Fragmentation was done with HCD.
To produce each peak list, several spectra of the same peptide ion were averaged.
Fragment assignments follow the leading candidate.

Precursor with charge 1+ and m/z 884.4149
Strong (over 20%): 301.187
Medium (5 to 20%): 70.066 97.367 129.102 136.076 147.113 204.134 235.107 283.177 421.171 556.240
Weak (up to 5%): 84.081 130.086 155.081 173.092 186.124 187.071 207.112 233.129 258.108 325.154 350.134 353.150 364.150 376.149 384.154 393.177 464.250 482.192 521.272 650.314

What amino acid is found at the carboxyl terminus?
Lysine [K].

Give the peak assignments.
y1 +K: 147.11
y2 +G: 204.13
y3 +P: 301.19
y4 +Y: 464.25
y5 +G: 521.27
y6 +E: 650.31
b2 +YA: 235.11
b3 +E: 364.15
b4 +G: 421.17
y1-H2O: 129.10
y2-H2O: 186.12
y3-H2O: 283.18
a2: 207.11
a4: 393.18
internal PG: 155.08
internal EG: 187.07
internal AEG: 258.11
internal EGY: 350.13
immonium P: 70.07
immonium K-NH3: 84.08
immonium Y: 136.08

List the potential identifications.
YAEGYPGK
Chance of being right: 99%

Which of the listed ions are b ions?
b2, b3 and b4.

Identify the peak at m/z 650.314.
The peak at m/z 650.314 comes from y6, that is, the last 6 residues (EGYPGK), charge 1+.